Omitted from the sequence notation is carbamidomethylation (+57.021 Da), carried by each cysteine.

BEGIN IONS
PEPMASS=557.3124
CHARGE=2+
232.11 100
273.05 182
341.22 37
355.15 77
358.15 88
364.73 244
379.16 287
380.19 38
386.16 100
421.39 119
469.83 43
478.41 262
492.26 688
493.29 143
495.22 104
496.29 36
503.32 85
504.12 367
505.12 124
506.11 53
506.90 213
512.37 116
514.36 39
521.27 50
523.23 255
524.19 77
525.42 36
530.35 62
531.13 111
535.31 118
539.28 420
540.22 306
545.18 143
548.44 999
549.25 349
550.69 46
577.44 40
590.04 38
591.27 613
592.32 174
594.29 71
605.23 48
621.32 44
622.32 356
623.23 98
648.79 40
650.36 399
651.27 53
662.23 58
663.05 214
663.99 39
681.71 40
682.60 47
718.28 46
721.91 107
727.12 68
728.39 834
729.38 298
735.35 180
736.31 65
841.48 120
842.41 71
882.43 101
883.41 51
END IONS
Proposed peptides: {"TGNLHVLFGR": "99%"}
Mods: none
Chemical formula: C50H80N16O13
Theoretical neutral mass: 1112.6091 Da
Mass error: +1.1 ppm
Bond coverage: 8 of 9
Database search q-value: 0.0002
Protein: Ribosomal protein (CHLRE_02g088900v5, A8I8Z4)
Observed mass: 1112.610 Da
Stretches of unproven order: G9-R10
Explained peaks: 548.44 prec-H2O²⁺ | 728.39 y6 | 492.26 y4 | 591.27 y5 | 622.32 b6 | 729.38 y6 M+1 | 379.16 y3 | 478.41 y8²⁺ | 523.23 b5 | 364.73 y6²⁺ | 506.90 y9²⁺ | 273.05 b3 | 735.35 b7 | 592.32 y5 M+1 | 493.29 y4 M+1 | 841.48 y7 | 421.39 y7²⁺ | 495.22 a5 | 882.43 b8 | 232.11 y2 | 386.16 b4 | 623.23 b6 M+1 | 358.15 a4 | 524.19 b5 M+1 | 842.41 y7 M+1 | 594.29 a6 | 736.31 b7 M+1 | 883.41 b8 M+1 | 605.23 b6-NH3 | 718.28 b7-NH3 | 380.19 y3 M+1

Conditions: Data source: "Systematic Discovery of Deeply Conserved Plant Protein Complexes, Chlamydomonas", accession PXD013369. The biological source of the sample is Chlamydomonas reinhardtii. Sample conditions: run type: fraction series; strain: UTEX 2337 (cell wall-less); material: whole cells; extract: nuclear extract (CelLytic PN kit); method: size exclusion fractionation (BioSep-SEC-s4000), Orbitrap Fusion; fraction: 14. Proteins were proteolysed with trypsin. MS2 resolution: low (0.5 m/z tolerance).